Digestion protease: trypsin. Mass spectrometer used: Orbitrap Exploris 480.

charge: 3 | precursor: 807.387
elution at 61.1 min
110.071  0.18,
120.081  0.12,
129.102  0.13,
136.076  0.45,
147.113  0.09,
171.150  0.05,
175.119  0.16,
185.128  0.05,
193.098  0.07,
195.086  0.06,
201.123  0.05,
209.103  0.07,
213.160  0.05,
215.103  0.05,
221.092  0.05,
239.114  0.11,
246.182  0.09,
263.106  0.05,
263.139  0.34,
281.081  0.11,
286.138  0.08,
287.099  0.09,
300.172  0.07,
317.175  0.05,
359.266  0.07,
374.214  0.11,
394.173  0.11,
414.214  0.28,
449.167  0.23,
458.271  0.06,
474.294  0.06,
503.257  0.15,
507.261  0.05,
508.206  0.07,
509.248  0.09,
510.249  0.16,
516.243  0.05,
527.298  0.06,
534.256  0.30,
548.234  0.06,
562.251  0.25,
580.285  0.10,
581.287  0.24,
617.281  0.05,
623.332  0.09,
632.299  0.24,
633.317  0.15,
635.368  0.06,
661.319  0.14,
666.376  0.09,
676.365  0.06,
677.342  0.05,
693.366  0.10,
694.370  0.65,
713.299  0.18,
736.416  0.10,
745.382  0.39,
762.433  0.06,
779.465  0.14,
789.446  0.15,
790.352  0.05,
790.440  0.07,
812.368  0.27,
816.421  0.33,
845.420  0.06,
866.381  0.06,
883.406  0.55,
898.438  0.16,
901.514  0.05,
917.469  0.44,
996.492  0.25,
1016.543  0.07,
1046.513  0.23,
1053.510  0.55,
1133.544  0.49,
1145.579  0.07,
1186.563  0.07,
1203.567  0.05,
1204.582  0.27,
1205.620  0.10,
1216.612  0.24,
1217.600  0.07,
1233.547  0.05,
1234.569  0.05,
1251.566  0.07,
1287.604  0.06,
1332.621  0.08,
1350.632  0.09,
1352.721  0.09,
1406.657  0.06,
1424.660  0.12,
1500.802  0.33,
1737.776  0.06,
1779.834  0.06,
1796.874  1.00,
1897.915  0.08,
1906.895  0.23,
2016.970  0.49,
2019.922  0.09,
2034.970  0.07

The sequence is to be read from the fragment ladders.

The neutral mass of the precursor (m/z 807.387, 3+) is 2419.139 Da.

The y ladder begins at 19.018 (water plus a proton) and is read from the C-terminus:
y1 175.119: +156.101 = R
y3 374.214: +199.095 = a gap that could be A + Q
y4 503.257: +129.043 = E
y5 632.299: +129.042 = E
y6 745.382: +113.083 = L/I
y7 816.421: +71.039 = A
y8 917.469: +101.048 = T
y9 1046.513: +129.044 = E
y10 1133.544: +87.031 = S
y11 1204.582: +71.038 = A
y13 1424.660: +220.078 = a gap that could be G + Y
Whole peptide (MH+) minus the last y ion: 995.49 = an unassigned stretch

For the b series, read from the N-terminus and start from a proton (1.007):
b2 209.103: +208.096 = a gap that could be A + H
b? 713.299: +504.196 = an unassigned stretch
b? 812.368: +99.069 = V
b? 883.406: +71.038 = A
b? 996.492: +113.086 = L/I
b? 1053.510: +57.018 = G
b? 1287.604: +234.094 = a gap that could be A + Y, or F + S, or H + P

b 1053.510 plus y 1204.582 differs from the neutral mass plus two protons by 163.06 = Y

Partial sequence: (208.096 Da)(504.196 Da)VALGYASETALEE(199.095 Da)R. Mass does not tell L from I, so L stands for either.

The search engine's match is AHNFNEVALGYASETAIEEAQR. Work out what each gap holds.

Gap 208.096 -> AH (208.096)
Gap 504.196 -> NFNE (504.197)
Gap 199.095 -> AQ (199.096)
Total: 2419.140 Da calculated, 2419.139 Da from the precursor.

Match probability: 99%
Assigned peaks: 175.119 (y1+), 374.214 (y3+), 503.257 (y4+), 632.299 (y5+), 745.382 (y6+), 816.421 (y7+), 917.469 (y8+), 1046.513 (y9+), 1133.544 (y10+), 1204.582 (y11+), 1424.660 (y13+), 209.103 (b2+), 713.299 (b6+), 812.368 (b7+), 883.406 (b8+), 996.492 (b9+), 1053.510 (b10+), 1287.604 (b12+), 1186.563 (y11-H2O+), 1406.657 (y13-H2O+), 845.420 (y16-H2O++), 866.381 (b8-NH3+), 110.071 (imm. H), 120.081 (imm. F), 136.076 (imm. Y)